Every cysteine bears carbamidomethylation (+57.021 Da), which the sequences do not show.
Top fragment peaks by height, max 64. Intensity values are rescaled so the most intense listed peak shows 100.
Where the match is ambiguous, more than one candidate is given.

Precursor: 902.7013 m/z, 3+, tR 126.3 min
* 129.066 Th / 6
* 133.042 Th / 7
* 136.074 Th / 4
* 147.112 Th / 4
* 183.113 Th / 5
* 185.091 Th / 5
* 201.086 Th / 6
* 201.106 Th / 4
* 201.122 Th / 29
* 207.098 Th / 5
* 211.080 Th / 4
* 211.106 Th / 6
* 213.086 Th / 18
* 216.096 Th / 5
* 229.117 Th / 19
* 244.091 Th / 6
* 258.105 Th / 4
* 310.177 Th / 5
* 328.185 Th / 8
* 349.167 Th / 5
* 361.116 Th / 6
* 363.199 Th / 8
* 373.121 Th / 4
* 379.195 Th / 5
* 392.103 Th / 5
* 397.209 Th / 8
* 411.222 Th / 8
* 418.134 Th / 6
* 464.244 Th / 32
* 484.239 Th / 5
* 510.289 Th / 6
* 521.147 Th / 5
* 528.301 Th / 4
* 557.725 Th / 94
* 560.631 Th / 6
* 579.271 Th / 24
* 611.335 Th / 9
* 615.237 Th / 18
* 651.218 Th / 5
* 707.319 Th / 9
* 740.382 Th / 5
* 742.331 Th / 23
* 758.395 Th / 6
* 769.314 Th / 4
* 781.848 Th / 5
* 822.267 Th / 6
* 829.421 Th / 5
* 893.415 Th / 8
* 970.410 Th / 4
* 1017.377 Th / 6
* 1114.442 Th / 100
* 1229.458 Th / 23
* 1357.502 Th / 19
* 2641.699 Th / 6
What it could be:
#1 EVVSLTEACCAEGADPDCYDTRTS (very strong, 99%)
Calculated monoisotopic mass: 2705.0891 Da
Precursor mass error: -2.6 ppm
Bond coverage: 12 of 23
From protein: Vitamin D-binding protein (GC, P02774)
Species: Homo sapiens
Explained peaks:
GA internal	129.066
imm(C(cam))	133.042
imm(Y)	136.074
DP-CO internal	185.091
EA internal	201.086
a2	201.122
y2	207.098
b2-H2O	211.106
DP internal	213.086
b2	229.117
GAD internal	244.091
AEG internal	258.105
b3-H2O	310.177
b3	328.185
EAC internal	361.116
y3	363.199
ACC internal	392.103
b4-H2O	397.209
CAEG internal	418.134
y4	464.244
b5-H2O	510.289
EACC internal	521.147
b5	528.301
y9++	557.725
y5	579.271
b6-H2O	611.335
y10++	615.237
b7-H2O	740.382
y6	742.331
b7	758.395
b8	829.421
y9	1114.442
y10	1229.458

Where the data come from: Biological source: Homo sapiens. Fragmentation type: HCD.